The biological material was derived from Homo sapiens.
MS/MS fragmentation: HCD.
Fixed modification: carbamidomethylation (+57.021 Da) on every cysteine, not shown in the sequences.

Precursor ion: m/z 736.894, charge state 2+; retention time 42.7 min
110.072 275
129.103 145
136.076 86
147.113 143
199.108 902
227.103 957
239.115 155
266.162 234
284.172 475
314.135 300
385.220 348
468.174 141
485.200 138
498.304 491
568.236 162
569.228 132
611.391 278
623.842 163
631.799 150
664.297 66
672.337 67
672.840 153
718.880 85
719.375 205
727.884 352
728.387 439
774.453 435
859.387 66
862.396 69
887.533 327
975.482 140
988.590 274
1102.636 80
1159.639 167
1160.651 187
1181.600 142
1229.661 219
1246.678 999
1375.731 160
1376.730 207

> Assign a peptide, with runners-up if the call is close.
PESGNTLYILTHK
Probability: 99%
Lower-ranked matches: none in contention

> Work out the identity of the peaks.
y1: 147.113
y2: 284.172
y3: 385.220
y4: 498.304
y5: 611.391
y6: 774.453
y7: 887.533
y8: 988.590
y9: 1102.636
y10: 1159.639
y11: 1246.678
y11(2+): 623.842
y12: 1375.731
b2: 227.103
b3: 314.135
b5: 485.200
b8: 862.396
b9: 975.482
y1-H2O: 129.103
y2-H2O: 266.162
y11-NH3: 1229.661
b5-NH3: 468.174
b6-H2O: 568.236
b6-NH3: 569.228
a2: 199.108
prec-H2O(2+): 727.884
prec-NH3(2+): 728.387
internal TH: 239.115
imm. H: 110.072
imm. Y: 136.076
y10 M+1: 1160.651
y12 M+1: 1376.730

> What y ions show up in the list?
y1, y2, y3, y4, y5, y6, y7, y8, y9, y10, y11 and y12.

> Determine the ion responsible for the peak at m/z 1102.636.
The ion observed at m/z 1102.636 is y9. It represents the last 9 residues (NTLYILTHK), charge 1+.